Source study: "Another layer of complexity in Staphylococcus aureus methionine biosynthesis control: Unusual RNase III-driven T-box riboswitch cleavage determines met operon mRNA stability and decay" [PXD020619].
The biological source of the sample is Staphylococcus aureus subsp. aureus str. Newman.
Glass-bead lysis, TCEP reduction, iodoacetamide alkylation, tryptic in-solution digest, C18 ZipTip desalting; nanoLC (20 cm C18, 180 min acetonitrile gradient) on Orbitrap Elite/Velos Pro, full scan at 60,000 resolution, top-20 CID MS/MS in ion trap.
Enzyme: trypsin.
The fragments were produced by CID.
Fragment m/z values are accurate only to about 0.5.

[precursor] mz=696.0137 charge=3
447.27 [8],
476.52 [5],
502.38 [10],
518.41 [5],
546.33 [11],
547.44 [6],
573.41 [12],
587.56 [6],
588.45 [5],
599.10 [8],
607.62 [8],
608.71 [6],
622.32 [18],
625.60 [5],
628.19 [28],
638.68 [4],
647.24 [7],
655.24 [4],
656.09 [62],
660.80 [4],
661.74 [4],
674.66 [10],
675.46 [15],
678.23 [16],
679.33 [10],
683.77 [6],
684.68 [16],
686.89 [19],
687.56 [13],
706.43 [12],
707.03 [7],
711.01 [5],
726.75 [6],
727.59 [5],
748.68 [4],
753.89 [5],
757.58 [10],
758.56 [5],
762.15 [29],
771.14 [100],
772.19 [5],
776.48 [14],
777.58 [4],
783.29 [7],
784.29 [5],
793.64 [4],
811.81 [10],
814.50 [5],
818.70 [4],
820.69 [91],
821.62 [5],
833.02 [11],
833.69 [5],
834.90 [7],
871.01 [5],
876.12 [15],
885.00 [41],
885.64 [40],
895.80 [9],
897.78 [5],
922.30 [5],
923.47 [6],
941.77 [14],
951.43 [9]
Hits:
1. GFLEVETPMMHQIAGGAAAR | near certain
PTMs: none
Molecular formula: C90H144N26O27S2
Mass error: +2.7 ppm
Explained intensity: 58%
Fragment assignments:
502.38 → y6
573.41 → y7
814.50 → y9
656.09 → y13(2+)
706.43 → y14(2+)
771.14 → y15(2+)
820.69 → y16(2+)
885.00 → y17(2+)
941.77 → y18(2+)
447.27 → b4
546.33 → b5
675.46 → b6
776.48 → b7
757.58 → b13(2+)
885.64 → b17(2+)
762.15 → y15-18(2+)
876.12 → y17-18(2+)
777.58 → b7 M+1